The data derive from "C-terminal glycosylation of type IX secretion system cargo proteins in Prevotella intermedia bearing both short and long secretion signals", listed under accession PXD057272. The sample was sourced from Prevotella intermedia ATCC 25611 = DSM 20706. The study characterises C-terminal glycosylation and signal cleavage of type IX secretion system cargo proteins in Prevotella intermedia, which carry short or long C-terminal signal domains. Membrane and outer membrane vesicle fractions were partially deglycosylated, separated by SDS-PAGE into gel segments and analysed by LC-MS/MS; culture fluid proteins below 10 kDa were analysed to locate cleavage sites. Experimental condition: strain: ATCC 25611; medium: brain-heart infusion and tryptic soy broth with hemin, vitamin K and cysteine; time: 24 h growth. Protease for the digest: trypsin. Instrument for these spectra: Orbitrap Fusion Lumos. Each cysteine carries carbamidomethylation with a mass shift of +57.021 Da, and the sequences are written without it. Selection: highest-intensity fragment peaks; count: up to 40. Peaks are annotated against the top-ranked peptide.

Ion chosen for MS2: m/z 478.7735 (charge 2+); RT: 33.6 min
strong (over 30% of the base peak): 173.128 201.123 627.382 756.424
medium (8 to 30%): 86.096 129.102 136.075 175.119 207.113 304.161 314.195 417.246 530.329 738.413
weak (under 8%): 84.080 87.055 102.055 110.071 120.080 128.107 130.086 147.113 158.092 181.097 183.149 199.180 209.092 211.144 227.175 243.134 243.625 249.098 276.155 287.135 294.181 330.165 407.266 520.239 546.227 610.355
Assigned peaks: y1 +R (175.12), y2 +E (304.16), y3 +L (417.25), y4 +L (530.33), y5 +P (627.38), y5²⁺ (314.20), y6 +E (756.42), b2 +SI (201.12), b3 +E (330.17), y1-NH3 (158.09), y2-NH3 (287.14), y5-NH3 (610.36), y6-H2O (738.41), a2 (173.13), int. PL-CO (183.15), int. LL-CO (199.18), int. PL (211.14), int. LL (227.18), int. IE (243.13), L/I immonium (86.10), E immonium (102.06)
Peptide candidates:
1. SIEPLLER, probability 99%
Precursor error: -1.5 ppm; Bond coverage: 6 of 7; Precursor neutral mass: 955.532 Da; Stretches of unproven order: S1-I2